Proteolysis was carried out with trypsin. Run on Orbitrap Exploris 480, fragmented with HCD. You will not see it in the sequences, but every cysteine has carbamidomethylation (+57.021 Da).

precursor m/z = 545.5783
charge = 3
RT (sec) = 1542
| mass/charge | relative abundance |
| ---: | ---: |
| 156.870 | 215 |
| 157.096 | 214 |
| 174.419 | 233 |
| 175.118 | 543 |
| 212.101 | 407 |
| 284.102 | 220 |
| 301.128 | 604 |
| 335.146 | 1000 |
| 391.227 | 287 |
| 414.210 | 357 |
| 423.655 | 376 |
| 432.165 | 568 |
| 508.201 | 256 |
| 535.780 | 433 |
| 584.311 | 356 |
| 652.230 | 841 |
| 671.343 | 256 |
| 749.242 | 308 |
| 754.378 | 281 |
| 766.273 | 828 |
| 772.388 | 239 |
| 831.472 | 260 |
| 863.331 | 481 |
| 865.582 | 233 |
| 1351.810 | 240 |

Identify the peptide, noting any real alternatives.
YHLGLSTPNSDDCR
Conf.: 0.99

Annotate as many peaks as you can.
335.146 y2; 652.230 y5; 766.273 y6; 301.128 b2; 432.165 y7(2+); 175.118 y1; 863.331 y7; 212.101 internal PN; 423.655 y7-NH3(2+); 414.210 b3; 584.311 b5; 749.242 y6-NH3; 754.378 b7-H2O; 671.343 b6; 772.388 b7

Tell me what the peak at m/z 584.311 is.
The peak at m/z 584.311 belongs to b5, i.e. the first 5 residues (YHLGL), charge 1+.